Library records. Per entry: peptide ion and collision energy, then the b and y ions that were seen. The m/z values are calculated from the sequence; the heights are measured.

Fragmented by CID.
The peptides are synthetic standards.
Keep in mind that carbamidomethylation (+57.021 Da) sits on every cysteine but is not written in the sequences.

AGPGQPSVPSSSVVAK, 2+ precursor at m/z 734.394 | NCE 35
218.150 <1> = y2
226.119 <1> = b3
283.140 <9> = b4
317.218 <1> = y3
411.199 <19> = b5
416.287 <1> = y4
437.256 <1> = y9++
503.319 <1> = y5
508.251 <1> = b6
529.298 <1> = y11++
590.351 <1> = y6
593.327 <1> = y12++
595.283 <1> = b7
670.364 <42> = y14++
677.383 <4> = y7
694.352 <13> = b8
698.875 <3> = y15++
774.436 <30> = y8
791.405 <1> = b9
873.504 <2> = y9
878.437 <1> = b10
960.536 <3> = y10
965.469 <1> = b11
1052.501 <1> = b12
1057.589 <100> = y11
1151.569 <1> = b13
1185.647 <1> = y12
1242.669 <1> = y13
1250.638 <1> = b14
1321.675 <1> = b15
1339.722 <1> = y14

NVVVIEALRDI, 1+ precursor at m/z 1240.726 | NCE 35
403.230 <2> = y3
412.255 <1> = b4
516.314 <4> = y4
525.340 <2> = b5
587.351 <34> = y5
654.382 <3> = b6
725.419 <13> = b7
829.478 <4> = y7
838.503 <6> = b8
928.546 <5> = y8
994.604 <49> = b9
1109.631 <100> = b10
1126.683 <5> = y10

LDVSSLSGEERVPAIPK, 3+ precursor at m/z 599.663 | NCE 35
179.128 <1> = y3++
214.647 <1> = y4++
229.118 <11> = b2
244.166 <2> = y2
263.173 <1> = y5++
328.187 <6> = b3
357.250 <1> = y3
415.219 <4> = b4
428.287 <1> = y4
502.251 <2> = b5
525.340 <4> = y5
548.311 <13> = y10++
591.828 <22> = y11++
615.335 <3> = b6
624.408 <1> = y6
636.825 <2> = b12++
648.370 <19> = y12++
685.352 <1> = b13++
691.886 <41> = y13++
702.367 <3> = b7
720.870 <1> = b14++
735.402 <93> = y14++
759.388 <1> = b8
777.412 <4> = b15++
780.509 <1> = y7
784.936 <100> = y15++
825.938 <2> = b16++
842.449 <22> = y16++
888.431 <1> = b9
909.552 <1> = y8
1017.474 <1> = b10
1038.594 <1> = y9
1095.616 <1> = y10
1173.575 <1> = b11
1272.643 <1> = b12
1440.733 <1> = b14

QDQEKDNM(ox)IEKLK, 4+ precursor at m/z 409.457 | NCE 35
130.102 <2> = y3+++
147.113 <3> = y1
173.116 <1> = y4+++
194.650 <2> = y3++
244.093 <3> = b2
259.171 <1> = y4++
260.197 <2> = y2
315.148 <1> = b5++
315.713 <2> = y5++
336.179 <3> = y8+++
372.151 <1> = b3
378.878 <19> = y9+++
388.292 <6> = y3
389.231 <100> = y6++
421.892 <8> = y10+++
429.683 <2> = b7++
446.252 <15> = y7++
459.210 <48> = b11+++
464.578 <17> = y11+++
496.905 <21> = b12+++
501.194 <4> = b4
502.920 <17> = y12+++
503.201 <17> = b8++
503.766 <14> = y8++
517.334 <19> = y4
559.743 <2> = b9++
567.813 <3> = y9++
624.264 <1> = b10++
629.289 <1> = b5
630.419 <6> = y5
632.334 <2> = y10++
688.312 <1> = b11++
696.364 <1> = y11++
744.316 <1> = b6
777.454 <1> = y6
858.359 <1> = b7
891.497 <1> = y7

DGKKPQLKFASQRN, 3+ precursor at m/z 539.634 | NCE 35
151.079 <1> = b3++
173.056 <1> = b2
209.114 <1> = y3++
215.126 <6> = b4++
288.148 <1> = y5++
289.162 <1> = y2
301.151 <10> = b3
327.682 <2> = b6++
361.683 <3> = y6++
384.224 <3> = b7++
417.220 <8> = y3
425.730 <10> = y7++
429.246 <7> = b4
482.272 <100> = y8++
504.252 <44> = y4
521.806 <31> = b9++
526.298 <12> = b5
546.301 <6> = y9++
557.324 <15> = b10++
575.290 <31> = y5
594.828 <44> = y10++
600.840 <11> = b11++
654.357 <12> = b6
658.875 <29> = y11++
664.870 <8> = b12++
722.358 <68> = y6
742.920 <15> = b13++
751.434 <6> = y13++
767.441 <10> = b7
850.453 <7> = y7
895.536 <3> = b8
963.537 <3> = y8
1042.604 <1> = b9
1091.596 <1> = y9
1113.641 <1> = b10
1188.648 <1> = y10
1200.674 <1> = b11

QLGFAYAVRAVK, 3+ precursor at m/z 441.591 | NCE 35
147.113 <4> = y1
159.113 <1> = y3++
237.163 <1> = y4++
242.150 <5> = b2
246.181 <1> = y2
286.698 <4> = y5++
299.171 <1> = b3
317.218 <1> = y3
322.216 <19> = y6++
403.748 <37> = y7++
439.266 <4> = y8++
446.240 <1> = b4
473.319 <2> = y4
512.801 <9> = y9++
517.277 <1> = b5
541.311 <100> = y10++
572.388 <5> = y5
588.830 <6> = b11++
597.853 <4> = y11++
643.425 <14> = y6
751.377 <1> = b7
806.488 <1> = y7
1077.584 <1> = b10

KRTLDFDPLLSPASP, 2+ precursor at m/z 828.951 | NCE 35
274.140 <1> = y3
285.203 <1> = b2
371.193 <9> = y4
386.251 <1> = b3
458.225 <7> = y5
487.259 <1> = b8++
499.335 <1> = b4
543.801 <1> = b9++
571.309 <1> = y6
600.343 <3> = b10++
614.362 <10> = b5
643.859 <7> = b11++
684.393 <2> = y7
692.385 <2> = b12++
727.904 <22> = b13++
761.430 <5> = b6
771.420 <100> = b14++
781.445 <37> = y8
876.457 <66> = b7
896.472 <1> = y9
973.510 <1> = b8
1043.541 <4> = y10
1086.594 <6> = b9
1158.568 <1> = y11
1199.678 <25> = b10
1271.652 <1> = y12
1286.710 <18> = b11
1372.699 <1> = y13
1383.763 <1> = b12
1454.800 <1> = b13
1528.801 <1> = y14
1541.832 <1> = b14

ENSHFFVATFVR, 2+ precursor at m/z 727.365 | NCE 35
244.093 <1> = b2
274.187 <2> = y2
331.125 <1> = b3
420.242 <1> = y7++
421.256 <9> = y3
466.717 <1> = b8++
468.184 <10> = b4
517.241 <1> = b9++
522.303 <19> = y4
562.306 <34> = y9++
590.775 <1> = b10++
593.341 <54> = y5
605.822 <24> = y10++
615.252 <26> = b5
640.309 <1> = b11++
662.844 <13> = y11++
692.409 <39> = y6
762.321 <12> = b6
839.477 <100> = y7
861.389 <17> = b7
932.426 <8> = b8
986.546 <83> = y8
1033.474 <3> = b9
1123.605 <8> = y9
1180.542 <2> = b10
1210.637 <4> = y10
1279.611 <4> = b11
1324.680 <1> = y11